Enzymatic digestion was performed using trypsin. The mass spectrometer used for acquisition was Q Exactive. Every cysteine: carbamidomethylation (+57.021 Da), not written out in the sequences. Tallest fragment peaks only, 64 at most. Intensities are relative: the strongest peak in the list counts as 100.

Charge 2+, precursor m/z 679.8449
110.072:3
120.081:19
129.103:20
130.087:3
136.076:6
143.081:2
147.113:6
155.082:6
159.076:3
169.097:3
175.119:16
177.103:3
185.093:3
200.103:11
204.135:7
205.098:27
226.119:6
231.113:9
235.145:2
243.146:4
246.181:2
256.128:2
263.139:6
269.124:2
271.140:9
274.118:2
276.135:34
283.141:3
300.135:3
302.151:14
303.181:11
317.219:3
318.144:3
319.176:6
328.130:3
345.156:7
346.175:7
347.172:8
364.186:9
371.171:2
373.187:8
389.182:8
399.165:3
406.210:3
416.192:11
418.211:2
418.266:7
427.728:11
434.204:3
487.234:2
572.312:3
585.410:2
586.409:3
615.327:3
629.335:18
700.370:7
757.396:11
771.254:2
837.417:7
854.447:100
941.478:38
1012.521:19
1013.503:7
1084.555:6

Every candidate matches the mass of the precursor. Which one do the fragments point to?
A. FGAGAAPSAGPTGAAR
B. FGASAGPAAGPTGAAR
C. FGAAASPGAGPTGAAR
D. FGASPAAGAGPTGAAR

Result: C, FGAAASPGAGPTGAAR. b and y ions matched in the spectrum: 6 for A, 7 for B, 13 for C and 7 for D.

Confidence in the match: confident
Identified fragments:
120.081,Imm-F
143.081,int(AA)
155.082,int(PG)
159.076,int(AS)
175.119,y1
177.103,a2
185.093,int(SP)
200.103,int(GAA)
205.098,b2
226.119,int(PGA)
256.128,int(ASP)
271.140,int(GAAA)
276.135,b3
283.141,int(PGAG)
319.176,a4
347.172,b4
418.211,b5
427.728,y10^2
487.234,b6-18
572.312,y6
629.335,y7
700.370,y8
757.396,y9
837.417,y10-17
854.447,y10
941.478,y11
1012.521,y12